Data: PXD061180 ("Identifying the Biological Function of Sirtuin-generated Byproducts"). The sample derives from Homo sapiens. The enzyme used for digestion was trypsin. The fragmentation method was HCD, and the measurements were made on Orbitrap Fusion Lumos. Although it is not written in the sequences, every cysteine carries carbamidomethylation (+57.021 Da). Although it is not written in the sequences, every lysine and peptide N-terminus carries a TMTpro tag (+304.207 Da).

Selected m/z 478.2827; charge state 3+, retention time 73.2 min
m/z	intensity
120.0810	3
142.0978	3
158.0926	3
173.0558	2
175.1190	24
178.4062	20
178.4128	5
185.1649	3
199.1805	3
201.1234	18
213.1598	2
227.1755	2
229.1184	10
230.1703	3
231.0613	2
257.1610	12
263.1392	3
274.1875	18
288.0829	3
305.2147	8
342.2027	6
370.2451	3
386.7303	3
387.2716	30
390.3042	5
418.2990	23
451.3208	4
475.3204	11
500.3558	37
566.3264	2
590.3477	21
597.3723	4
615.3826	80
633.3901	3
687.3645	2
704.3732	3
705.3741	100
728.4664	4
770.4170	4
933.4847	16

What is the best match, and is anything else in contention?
{"LGDDIDLIVR": 0.99}

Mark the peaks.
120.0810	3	unassigned
142.0978	3	unassigned
158.0926	3	y1-17
173.0558	2	internal-GD
175.1190	24	y1
178.4062	20	unassigned
178.4128	5	unassigned
185.1649	3	internal-IV-28
199.1805	3	internal-LI-28
201.1234	18	internal-DI-28
213.1598	2	internal-IV
227.1755	2	internal-LI
229.1184	10	internal-DI
230.1703	3	unassigned
231.0613	2	internal-DD
257.1610	12	y2-17
263.1392	3	unassigned
274.1875	18	y2
288.0829	3	internal-GDD
305.2147	8	tag ion
342.2027	6	internal-IDL
370.2451	3	y3-17
386.7303	3	unassigned
387.2716	30	y3
390.3042	5	a1
418.2990	23	b1
451.3208	4	unassigned
475.3204	11	b2
500.3558	37	y4
566.3264	2	unassigned
590.3477	21	b3
597.3723	4	y5-18
615.3826	80	y5
633.3901	3	unassigned
687.3645	2	b4-18
704.3732	3	unassigned
705.3741	100	b4
728.4664	4	y6
770.4170	4	unassigned
933.4847	16	b6